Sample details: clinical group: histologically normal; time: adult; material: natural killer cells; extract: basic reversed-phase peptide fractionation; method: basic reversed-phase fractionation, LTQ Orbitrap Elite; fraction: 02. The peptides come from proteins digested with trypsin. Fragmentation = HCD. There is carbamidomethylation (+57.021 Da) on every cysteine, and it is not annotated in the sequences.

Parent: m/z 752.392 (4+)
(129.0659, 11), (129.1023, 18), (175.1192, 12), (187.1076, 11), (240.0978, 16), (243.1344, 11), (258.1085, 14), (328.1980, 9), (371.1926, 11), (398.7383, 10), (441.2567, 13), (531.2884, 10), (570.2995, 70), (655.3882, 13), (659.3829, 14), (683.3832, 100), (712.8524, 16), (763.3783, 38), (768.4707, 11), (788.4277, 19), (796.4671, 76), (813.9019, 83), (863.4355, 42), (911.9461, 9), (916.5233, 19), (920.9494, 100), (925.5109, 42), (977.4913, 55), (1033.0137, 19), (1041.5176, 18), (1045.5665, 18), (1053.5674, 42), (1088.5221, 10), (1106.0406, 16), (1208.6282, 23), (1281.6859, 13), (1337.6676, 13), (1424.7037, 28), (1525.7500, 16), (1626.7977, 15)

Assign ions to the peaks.
  175.12 y1 +R
  531.29 y4 +LNE
  659.38 y5 +K
  788.43 y6 +E
  916.52 y7 +K
  1045.57 y8 +E
  1208.63 y9 +Y
  1337.67 y10 +E
  1424.70 y11 +S
  712.85 y11++
  1525.75 y12 +T
  763.38 y12++
  1626.80 y13 +T
  813.90 y13++
  863.44 y14++ +V
  920.95 y15++ +D
  977.49 y16++ +L
  1041.52 y17++ +Q
  1106.04 y18++ +E
  441.26 b3 +[Carbamyl]-RIQ
  570.30 b4 +E
  683.38 b5 +I
  796.47 b6 +I
  398.74 b6++
  925.51 b7 +E
  1053.57 b8 +Q
  1281.69 b10 +LD
  911.95 y15-H2O++
  1033.01 y17-NH3++
  655.39 a5
  768.47 a6
  240.10 int. QE-H2O
  243.13 int. EI
  258.11 int. QE
  371.19 int. IQE

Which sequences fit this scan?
{"[Carbamyl]-RIQEIIEQLDVTTSEYEKEKLNER": 0.99}

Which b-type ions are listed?
b3, b4, b5, b6, b7, b8 and b10.

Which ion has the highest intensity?
Peak at m/z 683.3832, assigned b5: the first 5 residues (RIQEI), charge 1+.

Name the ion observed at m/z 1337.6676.
Ion y10 is the peak at m/z 1337.6676: the last 10 residues (EYEKEKLNER), charge 1+.

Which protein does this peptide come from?
60 kDa heat shock protein, mitochondrial (HSPD1, P10809), residues 370 to 393.